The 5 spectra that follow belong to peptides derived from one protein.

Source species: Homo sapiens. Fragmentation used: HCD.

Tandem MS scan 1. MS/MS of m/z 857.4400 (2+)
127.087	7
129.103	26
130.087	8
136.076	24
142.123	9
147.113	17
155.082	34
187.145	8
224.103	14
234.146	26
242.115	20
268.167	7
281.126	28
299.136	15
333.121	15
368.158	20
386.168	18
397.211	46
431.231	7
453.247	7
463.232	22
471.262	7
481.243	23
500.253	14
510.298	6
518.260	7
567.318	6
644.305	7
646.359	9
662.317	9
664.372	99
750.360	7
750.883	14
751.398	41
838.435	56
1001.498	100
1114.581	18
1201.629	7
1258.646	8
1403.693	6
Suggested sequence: ITPGSGSIYSSPGLYSK
Conf.: confident, 99%
Peak assignments:
ion	m/z
int. PG-CO	127.087
y1-H2O	129.103
y1-NH3	130.087
Y immonium	136.076
y1	147.113
int. PG	155.082
a2	187.145
int. PGS-H2O	224.103
y2	234.146
int. PGS	242.115
int. PGL	268.167
int. PGSG	299.136
int. PGSGS	386.168
y3	397.211
int. PGLY	431.231
y4	510.298
y5	567.318
y6-H2O	646.359
y6	664.372
y15++	750.360
y7	751.398
y8	838.435
y9	1001.498
y10	1114.581
y11	1201.629
y12	1258.646

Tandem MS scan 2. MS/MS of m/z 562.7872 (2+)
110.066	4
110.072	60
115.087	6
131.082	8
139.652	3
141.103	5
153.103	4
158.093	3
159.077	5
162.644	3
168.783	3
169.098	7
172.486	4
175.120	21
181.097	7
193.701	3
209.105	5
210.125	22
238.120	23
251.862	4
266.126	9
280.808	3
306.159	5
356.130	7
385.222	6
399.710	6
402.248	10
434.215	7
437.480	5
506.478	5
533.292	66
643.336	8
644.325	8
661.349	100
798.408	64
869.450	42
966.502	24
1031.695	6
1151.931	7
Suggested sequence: GTPAHQMNLR
Conf.: confident, 99%
Peak assignments:
ion	m/z
H immonium	110.072
a2	131.082
int. PA-CO	141.103
y1-NH3	158.093
b2	159.077
int. PA	169.098
y1	175.120
int. AH	209.105
b3-H2O	238.120
int. HQ	266.126
int. PAH	306.159
y3-NH3	385.222
y6++	399.710
y3	402.248
int. PAHQ	434.215
y4	533.292
y5-NH3	644.325
y5	661.349
y6	798.408
y7	869.450
y8	966.502

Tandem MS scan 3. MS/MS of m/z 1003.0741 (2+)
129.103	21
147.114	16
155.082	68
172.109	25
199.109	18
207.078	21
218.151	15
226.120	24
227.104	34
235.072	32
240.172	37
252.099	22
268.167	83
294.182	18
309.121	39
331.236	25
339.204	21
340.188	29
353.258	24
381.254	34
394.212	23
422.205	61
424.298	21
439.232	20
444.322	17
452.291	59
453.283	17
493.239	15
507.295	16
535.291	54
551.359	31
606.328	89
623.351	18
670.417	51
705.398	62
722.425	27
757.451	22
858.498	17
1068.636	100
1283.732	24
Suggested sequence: GNPGILAVSQPITSPEILAK
Conf.: fairly confident, 95%
Peak assignments:
ion	m/z
y1-H2O	129.103
y1	147.114
int. PG	155.082
int. PE-CO	199.109
y2	218.151
int. QP	226.120
int. PE	227.104
b3-NH3	252.099
int. PGI	268.167
b4-NH3	309.121
y3	331.236
int. QPI	339.204
int. PEI	340.188
int. PGIL	381.254
b5-NH3	422.205
b5	439.232
y4	444.322
int. PGILA	452.291
b6-NH3	535.291
int. PGILAV	551.359
b7-NH3	606.328
b7	623.351
y6	670.417
b8-NH3	705.398
b8	722.425
y7	757.451
y8	858.498
y10	1068.636
y12	1283.732

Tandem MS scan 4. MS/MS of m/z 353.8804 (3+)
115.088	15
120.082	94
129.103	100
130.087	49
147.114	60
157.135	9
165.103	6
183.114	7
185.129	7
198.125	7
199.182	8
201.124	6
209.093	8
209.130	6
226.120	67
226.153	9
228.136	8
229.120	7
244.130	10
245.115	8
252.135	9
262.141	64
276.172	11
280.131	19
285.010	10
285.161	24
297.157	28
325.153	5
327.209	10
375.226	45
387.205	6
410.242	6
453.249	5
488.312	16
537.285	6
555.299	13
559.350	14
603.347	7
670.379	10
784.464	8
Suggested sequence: FKPQALLDK
Conf.: confident, 99%
Peak assignments:
ion	m/z
F immonium	120.082
y1-H2O	129.103
y1-NH3	130.087
y1	147.114
int. AL-CO	157.135
int. AL	185.129
int. PQ-CO	198.125
int. LD-CO	201.124
int. PQ	226.120
int. LD	229.120
y2-H2O	244.130
y2-NH3	245.115
y2	262.141
b2	276.172
int. PQA	297.157
y3	375.226
int. PQAL	410.242
y4	488.312
b5-NH3	555.299
y5	559.350
y6-NH3	670.379
y7	784.464

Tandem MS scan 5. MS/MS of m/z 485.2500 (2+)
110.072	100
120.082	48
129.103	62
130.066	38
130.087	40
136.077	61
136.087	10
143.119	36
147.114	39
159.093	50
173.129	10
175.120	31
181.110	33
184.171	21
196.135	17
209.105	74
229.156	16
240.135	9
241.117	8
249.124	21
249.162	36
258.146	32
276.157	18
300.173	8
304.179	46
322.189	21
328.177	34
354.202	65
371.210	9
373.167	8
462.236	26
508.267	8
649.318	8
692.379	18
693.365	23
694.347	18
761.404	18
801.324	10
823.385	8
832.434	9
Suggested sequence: HALWWEK
Conf.: fairly confident, 90%
Peak assignments:
ion	m/z
H immonium	110.072
y1-H2O	129.103
y1-NH3	130.087
y1	147.114
W immonium	159.093
a2	181.110
b2	209.105
y2-H2O	258.146
y2	276.157
int. LW	300.173
b3-H2O	304.179
b3	322.189
int. ALW	371.210
int. WW	373.167
y3	462.236
b4	508.267
b5	694.347
y5	761.404
b6	823.385
y6	832.434

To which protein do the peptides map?
Fermitin family homolog 2 (FERMT2, Q96AC1).

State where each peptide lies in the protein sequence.
HALWWEK (61-67), ITPGSGSIYSSPGLYSK (171-187), GNPGILAVSQPITSPEILAK (216-235), FKPQALLDK (237-245), GTPAHQMNLR (415-424).

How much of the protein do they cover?
The covered part amounts to 63 of 680 residues (9%).